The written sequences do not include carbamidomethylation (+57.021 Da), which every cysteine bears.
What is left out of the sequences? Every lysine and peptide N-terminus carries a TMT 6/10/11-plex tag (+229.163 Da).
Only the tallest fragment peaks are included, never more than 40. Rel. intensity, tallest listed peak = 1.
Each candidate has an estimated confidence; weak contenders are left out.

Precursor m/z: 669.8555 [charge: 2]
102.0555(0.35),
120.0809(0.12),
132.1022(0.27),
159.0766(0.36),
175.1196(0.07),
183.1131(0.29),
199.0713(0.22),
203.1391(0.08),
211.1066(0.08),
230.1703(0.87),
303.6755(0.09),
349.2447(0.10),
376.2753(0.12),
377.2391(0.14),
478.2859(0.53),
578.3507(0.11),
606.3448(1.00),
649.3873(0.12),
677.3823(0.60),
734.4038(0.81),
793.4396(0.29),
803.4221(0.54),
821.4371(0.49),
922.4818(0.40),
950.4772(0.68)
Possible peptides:
* FTQAGSEVSAL 99%
Molecular formula: C56[13C]4H96N13[15N]O20; Calculated monoisotopic mass: 1337.7030 Da; Matched intensity: 90%; Taxon: Danio rerio; Precursor neutral mass: 1337.696 Da; Order not shown by the fragments: V8-S9
Ions assigned: 102.0555: imm(E), 120.0809: imm(F), 132.1022: y1, 159.0766: internal SA, 203.1391: y2, 230.1703: intact tag, 349.2447: a1, 377.2391: b1, 478.2859: b2, 578.3507: a3, 606.3448: b3, 649.3873: a4, 677.3823: b4, 734.4038: b5, 793.4396: a6, 803.4221: b6-18, 821.4371: b6, 922.4818: a7, 950.4772: b7

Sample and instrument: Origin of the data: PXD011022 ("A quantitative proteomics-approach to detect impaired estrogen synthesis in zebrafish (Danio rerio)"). Species sampled: Danio rerio. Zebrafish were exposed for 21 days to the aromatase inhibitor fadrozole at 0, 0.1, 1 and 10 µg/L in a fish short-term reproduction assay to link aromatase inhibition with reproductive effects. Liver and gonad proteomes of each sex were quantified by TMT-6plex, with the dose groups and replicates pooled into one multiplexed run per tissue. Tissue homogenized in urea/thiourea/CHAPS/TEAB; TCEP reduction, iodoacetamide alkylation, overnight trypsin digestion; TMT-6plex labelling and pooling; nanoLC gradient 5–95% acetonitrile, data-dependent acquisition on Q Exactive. Proteolysis: trypsin. Data acquired on Q Exactive.